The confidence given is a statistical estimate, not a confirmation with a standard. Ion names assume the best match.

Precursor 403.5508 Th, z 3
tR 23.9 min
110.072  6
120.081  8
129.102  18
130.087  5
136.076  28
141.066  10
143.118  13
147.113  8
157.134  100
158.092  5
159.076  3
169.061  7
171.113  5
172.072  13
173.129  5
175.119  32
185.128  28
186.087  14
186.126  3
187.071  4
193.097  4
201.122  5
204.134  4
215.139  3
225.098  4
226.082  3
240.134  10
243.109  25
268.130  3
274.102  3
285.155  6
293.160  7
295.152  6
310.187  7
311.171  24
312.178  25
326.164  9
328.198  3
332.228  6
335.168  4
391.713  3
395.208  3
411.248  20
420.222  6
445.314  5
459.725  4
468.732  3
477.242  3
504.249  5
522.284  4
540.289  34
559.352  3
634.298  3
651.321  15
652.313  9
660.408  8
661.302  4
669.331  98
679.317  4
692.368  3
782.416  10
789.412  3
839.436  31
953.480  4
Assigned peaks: 110.072 (immonium H), 143.118 (internal-GI-CO), 157.134 (a2+), 158.092 (y1-NH3+), 171.113 (internal-GI), 172.072 (internal-NG), 175.119 (y1+), 185.128 (b2+), 186.087 (internal-AN), 243.109 (internal-ANG), 285.155 (internal-NGI), 295.152 (y2-NH3+), 312.178 (y2+), 326.164 (y5-H2O++), 335.168 (y5++), 391.713 (y6++), 411.248 (y3+), 420.222 (y7++), 468.732 (y8-NH3++), 477.242 (y8++), 504.249 (y9-NH3++), 540.289 (y4+), 651.321 (y5-H2O+), 669.331 (y5+), 782.416 (y6+), 839.436 (y7+), 953.480 (y8+)
Putative IDs: {"ALANGIEEVHR": 0.99}
Mods: none | Calculated monoisotopic mass: 1207.6309 Da | Mass error: -0.3 ppm | Matched intensity: 68% | Backbone bonds with an ion: 9 of 10

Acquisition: Sample conditions: run type: standard. Fragmentation method: HCD. Origin: chemical peptide synthesis.